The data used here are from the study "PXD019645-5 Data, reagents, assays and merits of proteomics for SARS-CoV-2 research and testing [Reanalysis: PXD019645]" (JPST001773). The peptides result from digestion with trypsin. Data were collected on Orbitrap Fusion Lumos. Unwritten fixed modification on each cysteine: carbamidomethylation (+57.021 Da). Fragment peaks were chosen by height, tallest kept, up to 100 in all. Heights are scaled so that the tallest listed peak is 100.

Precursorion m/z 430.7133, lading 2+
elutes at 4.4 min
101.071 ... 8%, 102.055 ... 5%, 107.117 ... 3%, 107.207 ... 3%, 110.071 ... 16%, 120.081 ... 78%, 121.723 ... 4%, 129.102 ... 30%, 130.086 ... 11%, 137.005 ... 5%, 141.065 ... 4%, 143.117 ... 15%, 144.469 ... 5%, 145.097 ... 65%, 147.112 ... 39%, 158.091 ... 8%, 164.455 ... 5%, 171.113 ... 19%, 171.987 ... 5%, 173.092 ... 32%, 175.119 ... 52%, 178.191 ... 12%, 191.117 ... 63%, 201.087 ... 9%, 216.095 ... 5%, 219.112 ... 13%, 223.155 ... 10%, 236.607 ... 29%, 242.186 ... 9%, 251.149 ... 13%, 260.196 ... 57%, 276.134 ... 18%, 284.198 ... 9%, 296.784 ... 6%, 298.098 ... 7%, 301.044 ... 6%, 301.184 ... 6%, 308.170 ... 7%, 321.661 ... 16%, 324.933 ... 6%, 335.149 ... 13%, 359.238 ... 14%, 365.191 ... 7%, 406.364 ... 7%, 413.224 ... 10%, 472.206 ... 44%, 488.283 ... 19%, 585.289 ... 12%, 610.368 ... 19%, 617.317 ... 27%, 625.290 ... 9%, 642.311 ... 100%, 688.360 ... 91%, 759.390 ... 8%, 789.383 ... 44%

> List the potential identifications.
1. AFGLHCR 99%

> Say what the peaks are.
y1 (175.119), y2 (335.149), y3 (472.206), y4 (585.289), y5 (642.311), y5++ (321.661), y6 (789.383), b2 (219.112), b3 (276.134), y1-NH3 (158.091), y5-NH3 (625.290), a2 (191.117), int GL-CO (143.117), int GL (171.113), int LH-CO (223.155), int LH (251.149), int HC (298.098), int GLH (308.170), H immonium (110.071), F immonium (120.081)